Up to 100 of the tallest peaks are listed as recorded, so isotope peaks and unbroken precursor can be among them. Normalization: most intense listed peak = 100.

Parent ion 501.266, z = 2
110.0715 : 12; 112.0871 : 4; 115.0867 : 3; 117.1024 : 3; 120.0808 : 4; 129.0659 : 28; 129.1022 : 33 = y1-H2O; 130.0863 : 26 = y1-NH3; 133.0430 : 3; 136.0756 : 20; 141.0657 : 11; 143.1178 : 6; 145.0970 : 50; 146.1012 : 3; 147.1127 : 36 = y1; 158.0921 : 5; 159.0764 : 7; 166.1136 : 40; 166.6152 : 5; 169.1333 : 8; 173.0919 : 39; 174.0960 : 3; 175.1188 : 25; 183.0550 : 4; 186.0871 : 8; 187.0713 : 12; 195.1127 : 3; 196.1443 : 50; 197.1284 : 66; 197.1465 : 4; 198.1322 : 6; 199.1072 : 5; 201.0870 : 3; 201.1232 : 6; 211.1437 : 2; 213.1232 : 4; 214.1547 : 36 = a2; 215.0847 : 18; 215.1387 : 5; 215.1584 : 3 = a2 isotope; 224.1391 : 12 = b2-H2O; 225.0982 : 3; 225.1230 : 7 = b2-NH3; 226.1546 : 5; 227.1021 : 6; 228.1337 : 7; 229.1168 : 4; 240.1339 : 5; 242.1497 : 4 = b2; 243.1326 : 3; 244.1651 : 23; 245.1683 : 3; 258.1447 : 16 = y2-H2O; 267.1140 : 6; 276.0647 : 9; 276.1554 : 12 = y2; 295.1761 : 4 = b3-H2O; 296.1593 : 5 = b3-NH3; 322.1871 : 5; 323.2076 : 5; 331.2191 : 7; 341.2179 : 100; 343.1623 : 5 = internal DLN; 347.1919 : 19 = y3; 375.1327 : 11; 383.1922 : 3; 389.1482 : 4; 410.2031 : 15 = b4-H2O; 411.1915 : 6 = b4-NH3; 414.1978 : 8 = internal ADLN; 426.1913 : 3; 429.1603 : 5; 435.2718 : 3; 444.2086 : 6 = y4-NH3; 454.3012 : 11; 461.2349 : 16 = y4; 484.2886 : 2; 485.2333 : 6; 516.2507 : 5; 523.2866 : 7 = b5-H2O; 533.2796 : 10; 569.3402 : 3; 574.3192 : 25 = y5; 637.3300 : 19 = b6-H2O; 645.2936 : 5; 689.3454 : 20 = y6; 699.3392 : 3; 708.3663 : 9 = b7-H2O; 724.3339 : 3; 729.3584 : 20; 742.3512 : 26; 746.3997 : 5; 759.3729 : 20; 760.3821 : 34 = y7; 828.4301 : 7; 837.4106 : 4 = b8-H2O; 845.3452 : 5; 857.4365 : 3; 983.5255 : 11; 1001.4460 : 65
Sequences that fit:
  QIADLNAEK, 99%
Bond coverage: 7 of 8
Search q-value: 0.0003
Measured neutral mass: 1000.517 Da

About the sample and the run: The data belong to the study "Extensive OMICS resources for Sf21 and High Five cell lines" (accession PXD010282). Organisms in this study: Spodoptera frugiperda and Trichoplusia ni. Sample conditions: strain: Sf21; material: cells; extract: tryptic peptides, high pH reversed-phase prefractionated; method: MaxQuant Andromeda peak list, HCD FTMS. Protein digestion was performed with trypsin. Fragment m/z values are singly charged equivalents where a charge could be assigned, and as recorded otherwise.